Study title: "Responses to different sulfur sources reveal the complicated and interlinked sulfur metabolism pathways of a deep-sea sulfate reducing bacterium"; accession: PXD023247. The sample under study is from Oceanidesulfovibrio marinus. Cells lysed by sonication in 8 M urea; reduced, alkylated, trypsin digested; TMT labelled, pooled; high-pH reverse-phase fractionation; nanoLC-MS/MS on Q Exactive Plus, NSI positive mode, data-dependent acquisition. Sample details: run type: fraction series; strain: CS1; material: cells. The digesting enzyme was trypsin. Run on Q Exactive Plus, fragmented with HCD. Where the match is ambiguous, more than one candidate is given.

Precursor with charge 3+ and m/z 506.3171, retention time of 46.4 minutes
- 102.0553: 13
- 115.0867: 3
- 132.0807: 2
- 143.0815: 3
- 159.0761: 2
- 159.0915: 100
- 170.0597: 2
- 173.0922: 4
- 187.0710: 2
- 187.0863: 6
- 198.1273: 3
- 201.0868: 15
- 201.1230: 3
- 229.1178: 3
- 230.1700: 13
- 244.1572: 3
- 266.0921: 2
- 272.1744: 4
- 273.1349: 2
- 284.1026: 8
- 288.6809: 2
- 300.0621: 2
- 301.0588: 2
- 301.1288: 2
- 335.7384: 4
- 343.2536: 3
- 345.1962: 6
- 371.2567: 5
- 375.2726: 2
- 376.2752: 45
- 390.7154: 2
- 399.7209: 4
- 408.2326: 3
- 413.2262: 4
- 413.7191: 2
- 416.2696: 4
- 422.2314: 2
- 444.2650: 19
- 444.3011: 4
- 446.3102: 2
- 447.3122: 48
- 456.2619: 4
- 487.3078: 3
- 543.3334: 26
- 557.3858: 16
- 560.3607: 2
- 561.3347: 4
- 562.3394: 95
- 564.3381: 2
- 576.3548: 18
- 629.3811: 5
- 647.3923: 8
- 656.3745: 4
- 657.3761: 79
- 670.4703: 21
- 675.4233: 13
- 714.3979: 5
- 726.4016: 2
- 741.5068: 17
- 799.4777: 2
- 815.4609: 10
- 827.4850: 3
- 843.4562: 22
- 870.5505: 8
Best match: [TMT6plex]-ITILAEAAEK[TMT6plex]
Probability: 99%
Other candidates: none in contention
Modified residues: a TMT 6/10/11-plex tag on the N-terminus and a TMT 6/10/11-plex tag on K10
Chemical formula: C63[13C]8H123N13[15N]2O20
From protein: ATP synthase epsilon chain (atpC, A0A6P1ZNR2)
Organism: Oceanidesulfovibrio marinus
Residues whose order the peaks leave open: A8-E9
Annotated peaks:
immonium E 102.0553
tag ion 230.1700
y2-H2O^2+ 244.1572
y3^2+ 288.6809
b1 343.2536
y1 376.2752
b2 444.3011
y2-H2O 487.3078
b3 557.3858
y3 576.3548
y4-H2O 629.3811
y4 647.3923
b4 670.4703
b5 741.5068
b6 870.5505
Another precursor seems to contribute: [TMT6plex]-DVVNWLDAK[TMT6plex] (3+, m/z 506.63): b2 444.2650, y2 447.3122, b3 543.3334, y3 562.3394, b4 657.3761, y4 675.4233, b5 843.4562